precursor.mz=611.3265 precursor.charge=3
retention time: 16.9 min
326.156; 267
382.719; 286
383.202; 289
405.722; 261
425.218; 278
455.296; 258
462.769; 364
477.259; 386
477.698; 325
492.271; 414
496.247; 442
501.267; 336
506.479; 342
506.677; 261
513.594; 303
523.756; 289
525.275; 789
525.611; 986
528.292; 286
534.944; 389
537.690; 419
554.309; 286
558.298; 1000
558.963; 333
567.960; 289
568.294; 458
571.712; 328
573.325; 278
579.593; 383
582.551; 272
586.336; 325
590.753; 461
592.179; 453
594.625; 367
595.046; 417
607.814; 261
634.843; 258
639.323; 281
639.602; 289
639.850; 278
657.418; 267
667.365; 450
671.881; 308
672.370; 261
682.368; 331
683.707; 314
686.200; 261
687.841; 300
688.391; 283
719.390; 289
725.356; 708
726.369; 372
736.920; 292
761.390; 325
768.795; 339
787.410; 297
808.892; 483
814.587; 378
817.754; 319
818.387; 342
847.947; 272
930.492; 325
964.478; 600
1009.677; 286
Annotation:
* 425.218 = b4
* 496.247 = b5
* 523.756 = b11(2+)
* 554.309 = y11(2+)
* 657.418 = y7
* 687.841 = b14(2+)
* 725.356 = b8
* 847.947 = y18(2+)
Peptide: HSTVAAASPSHEAKGGLVI
Posterior probability: 90%
PTMs: none
Elemental formula: C79H130N24O26
Monoisotopic mass: 1830.9588 Da
Intensity explained: 12%
Precursor neutral mass: 1830.958 Da
Stretches of unproven order: S2-V4, A6-S8, P9-H11, A13-K14, G15-I19

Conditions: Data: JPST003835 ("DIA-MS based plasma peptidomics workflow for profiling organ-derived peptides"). Species sampled: Mus musculus. The sample: material: kidney; extract: endogenous peptide extract. There was no protease digestion in this experiment. Which instrument? timsTOF HT.